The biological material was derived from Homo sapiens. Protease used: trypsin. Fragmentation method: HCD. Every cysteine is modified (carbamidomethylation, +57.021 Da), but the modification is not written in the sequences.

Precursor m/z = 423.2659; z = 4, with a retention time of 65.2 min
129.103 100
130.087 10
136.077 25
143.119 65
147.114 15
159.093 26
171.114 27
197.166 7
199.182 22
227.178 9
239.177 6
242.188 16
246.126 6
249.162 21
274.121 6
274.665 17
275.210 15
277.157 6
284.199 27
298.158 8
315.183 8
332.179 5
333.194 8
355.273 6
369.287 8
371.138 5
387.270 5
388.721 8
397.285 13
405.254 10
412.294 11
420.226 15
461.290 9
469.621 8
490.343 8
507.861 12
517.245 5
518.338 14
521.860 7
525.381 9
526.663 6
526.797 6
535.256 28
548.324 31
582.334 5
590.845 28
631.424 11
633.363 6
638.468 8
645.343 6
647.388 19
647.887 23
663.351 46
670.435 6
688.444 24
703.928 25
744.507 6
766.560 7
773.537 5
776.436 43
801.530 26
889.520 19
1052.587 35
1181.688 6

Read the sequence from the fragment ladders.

Precursor m/z = 423.2659, charge = 4+, neutral mass = 1689.034 Da.

Starting from water plus a proton (19.018), the y series reads from the C-terminus:
y1 147.114: +128.096 = K
y2 275.210: +128.096 = K
y3 461.290: +186.080 = W
y4 548.324: +87.034 = S
y5 663.351: +115.027 = D
y6 776.436: +113.085 = L/I
y7 889.520: +113.084 = L/I
y8 1052.587: +163.067 = Y
What remains between the final y ion and the whole peptide (MH+)? 637.45 = an unread stretch

b series (read from the N-terminus; start 1.007, a proton):
b2 171.114: +170.107 = a gap that may be A + V, or G + L/I (this step gives no order)
b3 284.199: +113.085 = L/I
b4 397.285: +113.086 = L/I
b6 638.468: +241.183 = a gap that may be K + L/I (this step gives no order)
b7 801.530: +163.062 = Y

Putting the steps together: [170.107 Da]LL[241.183 Da]YLLDSWKK. This is not a full sequence. Mass does not tell L from I, so L stands for either.

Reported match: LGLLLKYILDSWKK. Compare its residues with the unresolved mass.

Gap 170.107 -> LG (170.106)
Gap 241.183 -> LK (241.179)
The whole peptide comes to 1689.023 Da, against 1689.034 measured.

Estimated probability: 0.99
Matched peaks:
* 147.114 = y(1) +K
* 275.210 = y(2) +K
* 461.290 = y(3) +W
* 548.324 = y(4) +S
* 274.665 = y(4)^2
* 663.351 = y(5) +D
* 332.179 = y(5)^2
* 776.436 = y(6) +L
* 388.721 = y(6)^2
* 889.520 = y(7) +I
* 1052.587 = y(8) +Y
* 526.797 = y(8)^2
* 590.845 = y(9)^2 +K
* 647.388 = y(10)^2 +L
* 703.928 = y(11)^2 +L
* 469.621 = y(11)^3
* 171.114 = b(2) +LG
* 284.199 = b(3) +L
* 397.285 = b(4) +L
* 638.468 = b(6) +LK
* 801.530 = b(7) +Y
* 129.103 = y(1)-H2O
* 130.087 = y(1)-NH3
* 645.343 = y(5)-H2O
* 582.334 = y(9)-NH3^2
* 143.119 = a(2)
* 369.287 = a(4)
* 773.537 = a(7)
* 199.182 = internal LL-CO
* 227.178 = internal LL
* 242.188 = internal LK
* 246.126 = internal SW-CO
* 249.162 = internal YI-CO
* 274.121 = internal SW
* 277.157 = internal YI
* 315.183 = internal WK
* 355.273 = internal LLK
* 405.254 = internal LKY
* 517.245 = internal DSWK
* 518.338 = internal LLKY
* 136.077 = immonium Y
* 159.093 = immonium W
* 647.887 = y(10)^2 M+1